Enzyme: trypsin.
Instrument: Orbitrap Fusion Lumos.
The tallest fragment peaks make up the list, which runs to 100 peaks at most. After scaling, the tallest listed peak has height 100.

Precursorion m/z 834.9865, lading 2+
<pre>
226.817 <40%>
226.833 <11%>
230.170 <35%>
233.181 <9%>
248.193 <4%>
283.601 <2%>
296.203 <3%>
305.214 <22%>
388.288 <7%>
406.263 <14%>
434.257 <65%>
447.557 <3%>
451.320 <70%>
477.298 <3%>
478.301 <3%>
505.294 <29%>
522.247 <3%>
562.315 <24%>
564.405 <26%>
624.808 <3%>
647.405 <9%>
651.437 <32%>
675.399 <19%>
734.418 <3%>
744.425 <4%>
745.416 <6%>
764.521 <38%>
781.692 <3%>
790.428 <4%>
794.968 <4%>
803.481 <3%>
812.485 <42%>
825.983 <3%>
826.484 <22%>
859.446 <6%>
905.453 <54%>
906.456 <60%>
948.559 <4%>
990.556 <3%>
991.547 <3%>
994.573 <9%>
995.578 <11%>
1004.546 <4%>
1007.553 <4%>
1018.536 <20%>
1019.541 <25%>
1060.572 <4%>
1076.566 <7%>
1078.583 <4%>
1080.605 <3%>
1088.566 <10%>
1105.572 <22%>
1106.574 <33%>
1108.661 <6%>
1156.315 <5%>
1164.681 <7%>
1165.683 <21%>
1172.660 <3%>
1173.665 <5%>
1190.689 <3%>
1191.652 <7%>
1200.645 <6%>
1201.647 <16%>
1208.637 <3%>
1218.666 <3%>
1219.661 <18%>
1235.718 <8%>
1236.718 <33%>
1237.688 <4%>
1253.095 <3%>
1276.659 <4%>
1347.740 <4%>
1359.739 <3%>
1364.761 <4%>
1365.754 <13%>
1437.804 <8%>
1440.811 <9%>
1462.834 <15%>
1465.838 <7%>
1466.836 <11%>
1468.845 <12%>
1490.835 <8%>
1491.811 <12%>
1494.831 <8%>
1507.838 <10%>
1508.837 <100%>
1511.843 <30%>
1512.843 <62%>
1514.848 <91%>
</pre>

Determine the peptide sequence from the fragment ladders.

The precursor ion at m/z 834.9865 carries charge 2+, so its neutral mass is 1667.958 Da.

Reading from the C-terminal end, the y series starts at water plus a proton (19.018):
y1 451.320: +432.302 = K(+304.21)
y2 564.405: +113.085 = L/I
y3 651.437: +87.032 = S
y4 764.521: +113.084 = L/I
y6 994.573: +230.052 = tentatively D + D
y8 1164.681: +170.108 = a gap consistent with A + V, or G + L/I
y9 1235.718: +71.037 = A
From the final y ion to the full peptide (MH+): 433.25 = E with the terminal +304.21

The b ladder begins at 1.007 (a proton) and is read from the N-terminus:
b1 434.257: +433.250 = E with the terminal +304.21
b2 505.294: +71.037 = A
b3 562.315: +57.021 = G
b4 675.399: +113.084 = L/I
b5 790.428: +115.029 = tentatively D
b6 905.453: +115.025 = D
b7 1018.536: +113.083 = L/I
b8 1105.572: +87.036 = S
Remaining mass between the last b ion and MH+ - H2O: 545.38 = a gap consistent with K(+304.21) + L/I

Putting the steps together: [TMTpro]-EAGL[gap 115.029]DLSLK[TMTpro]. This is not a full sequence. Each L may be isoleucine.

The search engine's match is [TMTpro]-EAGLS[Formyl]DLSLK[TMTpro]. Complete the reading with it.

The gap of 115.029 is S[Formyl], calculated 115.027.
Peptide mass: 1667.959 Da (calculated).

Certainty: 0.85
Peak labels:
y1 +K[TMTpro]: 451.320
y2 +L: 564.405
y3 +S: 651.437
y4 +L: 764.521
y6 +S[Formyl]D: 994.573
y8 +GL: 1164.681
y9 +A: 1235.718
b1 +[TMTpro]-E: 434.257
b2 +A: 505.294
b3 +G: 562.315
b4 +L: 675.399
b5 +S[Formyl]: 790.428
b6 +D: 905.453
b7 +L: 1018.536
b8 +S: 1105.572
b9-H2O: 1200.645
a1: 406.263
a2: 477.298
a4: 647.405
precursor-H2O 2+: 825.983
cleaved tag: 305.214
b6 iso1: 906.456
y6 iso1: 995.578
b7 iso1: 1019.541